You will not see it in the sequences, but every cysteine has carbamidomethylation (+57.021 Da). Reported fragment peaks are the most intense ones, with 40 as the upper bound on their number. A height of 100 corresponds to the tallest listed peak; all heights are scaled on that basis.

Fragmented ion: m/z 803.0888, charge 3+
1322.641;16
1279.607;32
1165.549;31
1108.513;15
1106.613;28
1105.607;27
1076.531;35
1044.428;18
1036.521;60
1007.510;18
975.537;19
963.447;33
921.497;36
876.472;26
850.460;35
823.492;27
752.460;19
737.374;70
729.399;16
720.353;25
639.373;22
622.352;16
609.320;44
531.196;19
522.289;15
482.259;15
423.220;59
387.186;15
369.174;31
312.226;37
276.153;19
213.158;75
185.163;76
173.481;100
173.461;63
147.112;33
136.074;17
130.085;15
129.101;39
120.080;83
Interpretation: VLVVNNLAFSANEDALQSVFEK
Confidence in the match: almost certain, 99%
Monoisotopic mass: 2406.2431 Da | Cleavages seen: 15 of 21 | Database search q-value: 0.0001 | Neutral mass: 2406.245 Da | Residues the ladder does not order: V1-L2, V4-N6, F9-A11, N12-E13
Peak assignments:
- 147.112: y1
- 276.153: y2
- 423.220: y3
- 522.289: y4
- 609.320: y5
- 737.374: y6
- 850.460: y7
- 921.497: y8
- 1036.521: y9
- 1279.607: y11
- 213.158: b2
- 312.226: b3
- 639.373: b6
- 752.460: b7
- 823.492: b8
- 129.101: y1-H2O
- 130.085: y1-NH3
- 720.353: y6-NH3
- 622.352: b6-NH3
- 185.163: a2
- 120.080: imm. F

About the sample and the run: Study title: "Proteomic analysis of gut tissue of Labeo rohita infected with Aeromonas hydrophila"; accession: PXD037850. In terms of species, the sample is from Labeo rohita. Recorded for this sample: material: intestine tissue; treatment: vehicle (PBS injection); time: 48 hours post infection. Cleavage enzyme: trypsin. The measurements used Orbitrap Fusion as the mass spectrometer and HCD for fragmentation.